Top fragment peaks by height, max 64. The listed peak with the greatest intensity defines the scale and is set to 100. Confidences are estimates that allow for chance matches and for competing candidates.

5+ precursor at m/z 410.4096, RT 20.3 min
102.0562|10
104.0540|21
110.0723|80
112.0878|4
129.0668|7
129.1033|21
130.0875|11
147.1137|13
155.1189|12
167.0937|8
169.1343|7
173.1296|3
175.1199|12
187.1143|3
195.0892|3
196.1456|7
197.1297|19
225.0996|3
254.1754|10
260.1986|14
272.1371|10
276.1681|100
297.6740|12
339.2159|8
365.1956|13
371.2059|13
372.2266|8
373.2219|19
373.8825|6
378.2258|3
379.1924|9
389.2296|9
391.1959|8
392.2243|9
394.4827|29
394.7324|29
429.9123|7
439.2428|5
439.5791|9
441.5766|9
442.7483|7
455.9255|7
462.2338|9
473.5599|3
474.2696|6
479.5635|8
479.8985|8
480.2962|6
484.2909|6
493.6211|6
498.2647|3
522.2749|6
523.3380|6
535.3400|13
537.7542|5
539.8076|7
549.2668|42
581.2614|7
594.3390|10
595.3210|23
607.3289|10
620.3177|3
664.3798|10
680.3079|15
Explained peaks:
* 175.1199 = y1 +R
* 276.1681 = y2 +T
* 391.1959 = y3 +D
* 462.2338 = y4 +A
* 549.2668 = y5 +S
* 680.3079 = y6 +M
* 537.7542 = y10^2+
* 479.5635 = y14^3+
* 480.2962 = b4-NH3
* 594.3390 = b5-H2O
* 595.3210 = b5-NH3
* 297.6740 = b5-H2O^2+
* 522.2749 = b10-H2O^2+
* 607.3289 = b12-H2O^2+
* 129.0668 = int. GA
* 167.0937 = int. GH-CO
* 195.0892 = int. GH
* 225.0996 = int. HS
* 272.1371 = int. RD
* 371.2059 = int. VRD
* 484.2909 = int. IVRD
* 104.0540 = Imm-M
* 110.0723 = Imm-H
* 112.0878 = Imm-R-NH3
* 479.8985 = y14^3+ 13C
Proposed peptide: QIVRDPGAHSLGHMSADTR (prob. 0.90)
Modified residues: none
Molecular formula: C84H138N30O28S
Calculated monoisotopic mass: 2047.0018 Da
Precursor error: +4.8 ppm
Intensity explained: 53%

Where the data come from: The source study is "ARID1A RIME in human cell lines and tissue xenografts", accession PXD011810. The sample derives from Homo sapiens. Sample details: treatment: BRG1 immunoprecipitation; extract: chromatin-bound proteins (RIME); method: Q Exactive HF, data-dependent MS2, label-free. The digestion used trypsin. Fragmentation was carried out by HCD.